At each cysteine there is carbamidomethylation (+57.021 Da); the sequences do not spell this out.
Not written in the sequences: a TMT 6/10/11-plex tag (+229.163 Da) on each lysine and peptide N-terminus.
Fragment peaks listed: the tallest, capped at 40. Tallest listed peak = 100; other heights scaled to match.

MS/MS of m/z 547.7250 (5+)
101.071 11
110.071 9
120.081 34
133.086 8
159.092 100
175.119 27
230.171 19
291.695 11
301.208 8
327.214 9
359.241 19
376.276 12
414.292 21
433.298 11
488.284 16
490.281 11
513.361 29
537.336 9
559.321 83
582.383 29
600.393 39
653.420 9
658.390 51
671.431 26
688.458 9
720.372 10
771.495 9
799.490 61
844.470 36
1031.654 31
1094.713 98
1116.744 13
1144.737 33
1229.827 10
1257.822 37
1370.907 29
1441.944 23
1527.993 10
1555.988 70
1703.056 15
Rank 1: GLHHKILLANFLAQTEALMR
Match probability: 0.99
Chemical formula: C119[13C]8H210N32[15N]2O30S
Precursor mass error: +0.2 ppm
Explained intensity: 37%
Bonds covered: 11 of 19
Source protein: Glucose-6-phosphate isomerase (GPI, P06744)
Order taken from the database: G1-H3, H4-K5, L12-Q14, T15-E16, A17-M19
Ion assignments:
* 101.07 = Imm-Q
* 110.07 = Imm-H
* 120.08 = Imm-F
* 175.12 = y(1)
* 230.17 = intact tag
* 490.28 = y(4)
* 537.34 = b(3)
* 720.37 = y(6)
* 1031.65 = b(5)
* 1116.74 = a(6)
* 1144.74 = b(6)
* 1229.83 = a(7)
* 1257.82 = b(7)
* 1370.91 = b(8)
* 1441.94 = b(9)
* 1527.99 = a(10)
* 1555.99 = b(10)
* 1703.06 = b(11)

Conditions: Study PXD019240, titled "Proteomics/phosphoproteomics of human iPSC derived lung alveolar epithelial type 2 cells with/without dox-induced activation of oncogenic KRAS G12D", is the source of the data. The sample was taken from Homo sapiens. Sample details: strain: iPSC line with NKX2-1 GFP and SFTPC tdTomato reporters; material: iPSC-derived alveolar epithelial type 2 cells; genotype: doxycycline-inducible KRAS G12D in AAVS1; extract: whole proteome; tmt mix: doxycycline vs vehicle. The proteins underwent trypsin digestion. The instrument was Q Exactive HF-X. Fragment m/z values are singly charged equivalents where a charge could be assigned, and as recorded otherwise.